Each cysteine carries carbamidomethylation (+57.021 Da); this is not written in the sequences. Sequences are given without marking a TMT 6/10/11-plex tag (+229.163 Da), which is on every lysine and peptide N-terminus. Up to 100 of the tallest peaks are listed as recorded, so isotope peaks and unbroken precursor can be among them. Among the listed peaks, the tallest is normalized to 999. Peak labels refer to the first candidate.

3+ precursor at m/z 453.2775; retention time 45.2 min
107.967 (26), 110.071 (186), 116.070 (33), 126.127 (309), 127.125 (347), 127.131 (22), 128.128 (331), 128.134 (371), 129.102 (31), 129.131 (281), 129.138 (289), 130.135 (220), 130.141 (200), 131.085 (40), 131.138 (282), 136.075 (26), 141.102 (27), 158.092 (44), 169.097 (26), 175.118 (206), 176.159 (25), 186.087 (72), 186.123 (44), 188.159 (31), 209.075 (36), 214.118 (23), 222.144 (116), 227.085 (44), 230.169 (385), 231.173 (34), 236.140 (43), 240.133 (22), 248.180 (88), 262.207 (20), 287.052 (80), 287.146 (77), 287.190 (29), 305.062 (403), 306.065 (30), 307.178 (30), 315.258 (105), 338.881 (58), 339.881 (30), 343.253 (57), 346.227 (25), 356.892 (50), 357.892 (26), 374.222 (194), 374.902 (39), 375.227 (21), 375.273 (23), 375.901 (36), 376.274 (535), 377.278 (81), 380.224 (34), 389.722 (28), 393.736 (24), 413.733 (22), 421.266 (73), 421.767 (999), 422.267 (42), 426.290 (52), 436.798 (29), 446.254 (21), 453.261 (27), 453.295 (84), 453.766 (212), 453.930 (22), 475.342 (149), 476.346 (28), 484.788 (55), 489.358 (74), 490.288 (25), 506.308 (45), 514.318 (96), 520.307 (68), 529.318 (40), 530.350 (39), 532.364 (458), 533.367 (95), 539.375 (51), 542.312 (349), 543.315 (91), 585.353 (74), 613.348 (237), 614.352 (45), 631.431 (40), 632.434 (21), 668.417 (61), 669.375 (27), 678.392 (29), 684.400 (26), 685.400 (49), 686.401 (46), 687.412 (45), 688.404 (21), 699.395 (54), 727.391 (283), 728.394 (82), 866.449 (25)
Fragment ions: tag reporter at 126.13, tag reporter at 127.13, tag reporter at 127.13, tag reporter at 128.13, tag reporter at 128.13, tag reporter at 129.13, tag reporter at 129.14, tag reporter at 130.14, tag reporter at 130.14, tag reporter at 131.14, cleaved tag at 230.17, cleaved tag 13C at 231.17, PAA internal at 240.13, b1 at 287.19, a2 at 346.23, b2 at 374.22, b2 13C at 375.23, y1 at 376.27, y1 13C at 377.28, y2 at 475.34, y2 13C at 476.35, a4 at 514.32, y3 at 532.36, y3 13C at 533.37, b4 at 542.31, b4 13C at 543.32, a5 at 585.35, b5 at 613.35, b5 13C at 614.35, y4 at 631.43, y4 13C at 632.43, a6 at 699.40, b6 at 727.39, b6 13C at 728.39, b8-NH3 at 866.45
Best hit: GSPAANVGVK 0.99
Modified residues: only the fixed ones; Molecular formula: C54[13C]8H106N14[15N]2O17; Intensity explained: 57%; Organism: Bos taurus; Precursor neutral mass: 1356.811 Da

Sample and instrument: The specimen is from Mus musculus. Sample conditions: material: CD4+ T cell blasts; extract: streptavidin affinity purification; mixed: p110δ-AviTag vs control pull-down, unstimulated vs TCR-stimulated. The protease here was trypsin. Mass spectrometer: Q Exactive Plus. Fragmentation method: HCD.